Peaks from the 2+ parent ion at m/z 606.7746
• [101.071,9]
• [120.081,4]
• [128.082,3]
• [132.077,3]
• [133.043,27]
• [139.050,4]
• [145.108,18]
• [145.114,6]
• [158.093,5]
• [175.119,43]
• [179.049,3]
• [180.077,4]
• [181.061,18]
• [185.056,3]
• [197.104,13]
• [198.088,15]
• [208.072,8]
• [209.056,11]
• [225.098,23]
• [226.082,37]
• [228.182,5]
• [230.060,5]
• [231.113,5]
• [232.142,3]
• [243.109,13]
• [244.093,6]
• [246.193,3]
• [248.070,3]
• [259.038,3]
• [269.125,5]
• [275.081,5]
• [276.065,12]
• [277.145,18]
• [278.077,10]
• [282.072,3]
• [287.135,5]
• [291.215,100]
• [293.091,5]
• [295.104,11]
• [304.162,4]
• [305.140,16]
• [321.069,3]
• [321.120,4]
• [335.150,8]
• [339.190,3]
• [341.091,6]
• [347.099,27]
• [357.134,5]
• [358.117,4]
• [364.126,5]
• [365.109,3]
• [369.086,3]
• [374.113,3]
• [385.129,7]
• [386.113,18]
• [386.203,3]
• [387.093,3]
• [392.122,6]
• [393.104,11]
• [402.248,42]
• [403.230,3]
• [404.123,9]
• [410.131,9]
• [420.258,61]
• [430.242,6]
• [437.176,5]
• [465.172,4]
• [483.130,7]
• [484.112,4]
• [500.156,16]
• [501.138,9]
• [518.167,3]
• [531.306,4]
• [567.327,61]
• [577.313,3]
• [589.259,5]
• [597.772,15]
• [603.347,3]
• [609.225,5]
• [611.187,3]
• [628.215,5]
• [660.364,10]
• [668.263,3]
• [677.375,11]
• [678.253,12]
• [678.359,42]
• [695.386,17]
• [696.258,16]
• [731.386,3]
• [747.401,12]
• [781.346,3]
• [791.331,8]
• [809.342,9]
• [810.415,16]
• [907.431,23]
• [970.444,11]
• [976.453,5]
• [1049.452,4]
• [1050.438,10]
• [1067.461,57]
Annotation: 101.071: a1; 120.081: F immonium; 133.043: C(cam) immonium; 145.108: tag ion; 225.098: b2-H2O; 226.082: b2-NH3; 243.109: b2; 244.093: int. DQ; 248.070: int. C[Carbamidomethyl]D-CO; 275.081: int. NC[Carbamidomethyl]; 276.065: int. C[Carbamidomethyl]D; 291.215: y1; 339.190: y4-H2O 2+; 385.129: b3-H2O; 386.113: b3-NH3; 402.248: y2-H2O; 403.230: y2-NH3; 404.123: int. C[Carbamidomethyl]DQ; 420.258: y2; 500.156: b4-H2O; 501.138: b4-NH3; 518.167: b4; 567.327: y3; 597.772: precursor-H2O 2+; 628.215: b5-H2O; 677.375: y4-H2O; 678.359: y4-NH3; 695.386: y4; 810.415: y5; 970.444: y6; 1067.461: y7-NH3
Interpretation: QNC[Carbamidomethyl]DQFEK[iTRAQ4plex]
Estimated probability: 99%
Modifications: carbamidomethylation on C3 and an iTRAQ 4-plex tag on K8
Mass error: -1.3 ppm
Intensity explained: 57%
Bonds covered: 6 of 7
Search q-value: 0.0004
Residues the ladder does not order: Q1-N2

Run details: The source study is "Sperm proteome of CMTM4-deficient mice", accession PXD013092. Organism(s): Mus musculus. Conditions of this sample: material: sperm; itraq mix: Cmtm4 knockout and wild type. Digestion of the proteins employed trypsin. What were the spectra measured on? Q Exactive.